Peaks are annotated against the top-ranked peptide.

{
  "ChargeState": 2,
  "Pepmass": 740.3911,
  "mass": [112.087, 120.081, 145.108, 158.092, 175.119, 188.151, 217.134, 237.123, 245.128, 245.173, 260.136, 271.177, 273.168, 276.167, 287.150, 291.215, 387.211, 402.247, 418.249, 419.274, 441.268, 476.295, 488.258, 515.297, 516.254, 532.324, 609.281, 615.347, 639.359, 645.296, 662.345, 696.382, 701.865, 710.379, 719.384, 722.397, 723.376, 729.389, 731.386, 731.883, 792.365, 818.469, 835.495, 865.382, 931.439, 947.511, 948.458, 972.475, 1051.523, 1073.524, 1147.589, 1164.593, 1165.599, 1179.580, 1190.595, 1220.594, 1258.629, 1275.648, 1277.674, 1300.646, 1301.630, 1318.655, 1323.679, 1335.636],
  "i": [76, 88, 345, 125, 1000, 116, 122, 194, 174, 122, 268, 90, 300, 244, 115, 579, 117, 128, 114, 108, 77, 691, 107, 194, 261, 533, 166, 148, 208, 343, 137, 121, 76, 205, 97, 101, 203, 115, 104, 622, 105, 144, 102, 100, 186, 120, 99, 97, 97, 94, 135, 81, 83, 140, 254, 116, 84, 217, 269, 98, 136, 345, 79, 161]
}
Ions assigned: y1+ +R = 175.12; y4+ +PFI = 532.32; y6+ +FR = 835.50; y6++ = 418.25; b1+ +[+144.1021]-Q = 273.17; b2+ +N = 387.21; b3+ +E = 516.25; b4+ +E = 645.30; b5+ +F = 792.37; b6+ +R = 948.46; y1-NH3+ = 158.09; y2-NH3+ = 271.18; y4-NH3+ = 515.30; y6-NH3+ = 818.47; y7-NH3+ = 947.51; y9-NH3+ = 1190.60; b6-NH3+ = 931.44; a1+ = 245.17; a3+ = 488.26; precursor-H2O++ = 731.39; precursor-NH3++ = 731.88; PF-CO internal = 217.13; PF internal = 245.13; immonium R-NH3 = 112.09; immonium F = 120.08; whole tag = 145.11
Hits:
#1 [+144.1021]-QNEEFRPFIR (prob. 99%)
Precursor mass error: -5.1 ppm | Matched intensity: 48% | Bonds covered: 7 of 9 | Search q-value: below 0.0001 | Protein: Protein RER1 (Rer1, Q9CQU3) | Residues: 105-114 | Order taken from the database: P7-I9

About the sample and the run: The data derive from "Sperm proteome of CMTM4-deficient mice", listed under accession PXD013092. Material from Mus musculus was analysed. Sample conditions: material: sperm; itraq mix: Cmtm4 knockout and wild type. Enzymatic digestion was performed using trypsin. The data come from Q Exactive.